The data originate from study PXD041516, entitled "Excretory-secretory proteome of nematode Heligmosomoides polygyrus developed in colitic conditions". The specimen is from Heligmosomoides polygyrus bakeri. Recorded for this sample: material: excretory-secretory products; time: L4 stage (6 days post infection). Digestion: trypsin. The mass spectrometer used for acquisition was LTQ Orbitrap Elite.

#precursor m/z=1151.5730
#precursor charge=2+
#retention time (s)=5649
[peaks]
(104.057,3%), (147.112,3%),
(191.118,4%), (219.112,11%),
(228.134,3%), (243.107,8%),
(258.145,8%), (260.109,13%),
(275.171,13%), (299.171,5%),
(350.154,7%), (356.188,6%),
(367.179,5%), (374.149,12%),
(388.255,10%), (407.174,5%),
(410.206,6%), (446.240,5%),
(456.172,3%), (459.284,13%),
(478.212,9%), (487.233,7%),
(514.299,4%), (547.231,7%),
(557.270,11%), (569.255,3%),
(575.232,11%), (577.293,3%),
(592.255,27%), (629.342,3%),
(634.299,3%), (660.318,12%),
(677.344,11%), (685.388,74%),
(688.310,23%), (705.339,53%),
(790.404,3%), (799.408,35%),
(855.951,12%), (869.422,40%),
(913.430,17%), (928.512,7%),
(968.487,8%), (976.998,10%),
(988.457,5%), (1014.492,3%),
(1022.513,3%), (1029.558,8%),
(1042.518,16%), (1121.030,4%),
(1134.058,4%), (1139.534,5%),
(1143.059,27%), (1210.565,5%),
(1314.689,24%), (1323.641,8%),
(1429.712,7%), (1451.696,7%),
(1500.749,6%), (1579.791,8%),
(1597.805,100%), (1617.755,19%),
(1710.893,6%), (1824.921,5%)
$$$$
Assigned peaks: {"147.112": "y1", "191.118": "a2", "219.112": "b2", "228.134": "NL internal", "243.107": "QN internal", "258.145": "y2-NH3", "275.171": "y2", "350.154": "b3", "374.149": "MQN internal", "388.255": "y3", "407.174": "FMQ internal", "456.172": "PADGD internal", "478.212": "b4", "487.233": "MQNL internal", "569.255": "PADGDL internal", "575.232": "b5-NH3", "592.255": "b5", "629.342": "y11 2+", "677.344": "a6", "685.388": "y6", "688.310": "b6-NH3", "705.339": "b6", "790.404": "y15-H2O 2+", "799.408": "y15 2+", "855.951": "y16 2+", "913.430": "b17-H2O 2+", "928.512": "y8", "968.487": "y18-NH3 2+", "976.998": "y18 2+", "988.457": "b9", "1014.492": "b19 2+", "1029.558": "y9", "1042.518": "y19 2+", "1143.059": "prec-NH3 2+", "1314.689": "y12", "1429.712": "y13", "1500.749": "y14", "1579.791": "y15-H2O", "1597.805": "y15", "1617.755": "b15", "1710.893": "y16", "1824.921": "y17"}
Putative peptide: AFMQNLPADGDLTKDPEALQK - 99%
Molecular formula: C100H160N26O34S | Theoretical neutral mass: 2301.1311 Da | Explained intensity: 79% | Bonds covered: 15 of 20 | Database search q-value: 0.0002 | Organism: Heligmosomoides polygyrus